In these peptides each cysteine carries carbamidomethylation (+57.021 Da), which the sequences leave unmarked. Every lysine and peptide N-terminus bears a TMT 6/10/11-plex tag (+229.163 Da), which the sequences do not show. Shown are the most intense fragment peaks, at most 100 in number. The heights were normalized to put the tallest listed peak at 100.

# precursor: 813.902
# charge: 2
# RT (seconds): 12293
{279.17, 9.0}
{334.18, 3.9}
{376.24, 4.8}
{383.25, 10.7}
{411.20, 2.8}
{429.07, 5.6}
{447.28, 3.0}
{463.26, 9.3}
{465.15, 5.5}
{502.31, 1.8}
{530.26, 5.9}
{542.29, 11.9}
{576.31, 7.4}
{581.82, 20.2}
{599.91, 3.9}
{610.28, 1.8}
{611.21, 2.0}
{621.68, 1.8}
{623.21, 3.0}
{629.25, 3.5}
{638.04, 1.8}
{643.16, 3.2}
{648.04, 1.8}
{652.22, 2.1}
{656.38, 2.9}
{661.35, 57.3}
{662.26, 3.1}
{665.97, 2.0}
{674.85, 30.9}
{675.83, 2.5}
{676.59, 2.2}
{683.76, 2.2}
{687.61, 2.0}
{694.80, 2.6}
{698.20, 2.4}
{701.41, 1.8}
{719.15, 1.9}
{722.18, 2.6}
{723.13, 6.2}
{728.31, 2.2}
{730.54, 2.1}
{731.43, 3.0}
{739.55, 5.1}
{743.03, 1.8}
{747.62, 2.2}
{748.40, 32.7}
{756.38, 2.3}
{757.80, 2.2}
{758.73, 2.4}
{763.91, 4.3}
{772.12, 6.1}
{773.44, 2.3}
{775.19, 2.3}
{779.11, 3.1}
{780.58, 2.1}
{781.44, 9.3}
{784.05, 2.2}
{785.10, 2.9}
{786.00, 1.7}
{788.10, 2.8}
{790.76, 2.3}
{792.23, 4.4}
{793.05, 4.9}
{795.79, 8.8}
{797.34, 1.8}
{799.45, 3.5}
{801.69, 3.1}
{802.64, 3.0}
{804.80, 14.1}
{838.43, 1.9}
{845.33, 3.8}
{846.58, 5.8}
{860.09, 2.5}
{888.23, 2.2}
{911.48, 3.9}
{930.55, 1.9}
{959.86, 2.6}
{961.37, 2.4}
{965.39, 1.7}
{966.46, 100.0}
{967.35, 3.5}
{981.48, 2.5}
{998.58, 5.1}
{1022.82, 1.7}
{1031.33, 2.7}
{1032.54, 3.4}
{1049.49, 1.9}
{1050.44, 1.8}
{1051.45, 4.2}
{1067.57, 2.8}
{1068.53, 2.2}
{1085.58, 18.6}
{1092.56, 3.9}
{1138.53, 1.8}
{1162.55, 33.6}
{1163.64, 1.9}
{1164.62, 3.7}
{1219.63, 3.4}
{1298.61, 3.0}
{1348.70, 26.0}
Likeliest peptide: VCYEGQPVGEFI, secure, 99%
Modified residues: only the fixed ones; Monoisotopic mass: 1625.7962 Da; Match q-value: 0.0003; Protein: Glycerol-3-phosphate dehydrogenase [NAD(+)], cytoplasmic (Gpd1, O35077); Residues: 328-339; Taxon: Rattus norvegicus; Cleavage: one end was not made by the enzyme; Order not fixed by the main ion series: C2-E4, P7-V8, F11-I12
What each peak is:
b(6) 966.46
y(6) 661.35
b(8) 1162.55
b(10) 1348.70
p-H2O 2+ 804.80
b(4) 781.44
y(2) 279.17
y(4) 465.15
b(6) 13C 967.35
b(9) 1219.63
y(6) 13C 662.26
y(11) 1298.61
y(4)-H2O 447.28
b(8) 13C 1163.64
b(5) 838.43

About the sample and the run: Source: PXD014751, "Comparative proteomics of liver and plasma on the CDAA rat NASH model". The sample derives from Rattus norvegicus. Sample conditions: strain: Han Wistar (RjHan:WI); time: 12 weeks on diet; diet: CDAA and CSAA animals mixed in one TMT plex. Protein cleavage by trypsin. The measurements used Orbitrap Fusion Lumos as the mass spectrometer and CID for fragmentation. MS2 resolution: low (0.5 m/z tolerance).